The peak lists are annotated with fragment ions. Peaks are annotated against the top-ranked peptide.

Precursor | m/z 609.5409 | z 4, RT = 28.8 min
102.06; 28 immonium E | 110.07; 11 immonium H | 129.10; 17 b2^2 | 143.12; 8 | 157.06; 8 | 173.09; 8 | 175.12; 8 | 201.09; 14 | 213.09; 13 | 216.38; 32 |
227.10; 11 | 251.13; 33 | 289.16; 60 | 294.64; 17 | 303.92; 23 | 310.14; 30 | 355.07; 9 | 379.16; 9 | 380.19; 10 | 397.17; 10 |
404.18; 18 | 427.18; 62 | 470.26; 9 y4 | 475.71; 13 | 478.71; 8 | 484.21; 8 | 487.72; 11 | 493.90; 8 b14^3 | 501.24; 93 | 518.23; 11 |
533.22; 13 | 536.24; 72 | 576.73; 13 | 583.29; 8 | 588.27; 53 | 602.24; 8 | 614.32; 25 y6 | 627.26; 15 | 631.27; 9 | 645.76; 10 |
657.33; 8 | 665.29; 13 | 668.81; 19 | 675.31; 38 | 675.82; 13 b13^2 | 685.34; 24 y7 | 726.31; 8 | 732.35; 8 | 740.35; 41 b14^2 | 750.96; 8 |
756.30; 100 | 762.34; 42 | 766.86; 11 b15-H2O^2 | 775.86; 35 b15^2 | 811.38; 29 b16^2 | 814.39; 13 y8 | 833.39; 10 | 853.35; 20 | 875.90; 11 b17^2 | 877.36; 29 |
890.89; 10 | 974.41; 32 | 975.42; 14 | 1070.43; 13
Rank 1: KKNQEAGHEAAGEEAAEASGPPEK
Conf.: high
Modified residues: none
Molecular formula: C100H159N31O40
Protein: Cell growth-regulating nucleolar protein (Lyar, Q08288)
Organism: Mus musculus
Measured neutral mass: 2434.134 Da
Order taken from the database: N3-E13, S19-G20, P21-K24

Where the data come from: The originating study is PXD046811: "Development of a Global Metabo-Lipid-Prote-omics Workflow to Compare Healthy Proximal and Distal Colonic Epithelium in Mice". Species of origin: Mus musculus. The sample: genotype: wild type; health: healthy. The protein sample was treated with trypsin for digestion. The measurements used Q Exactive HF-X as the mass spectrometer and HCD for fragmentation.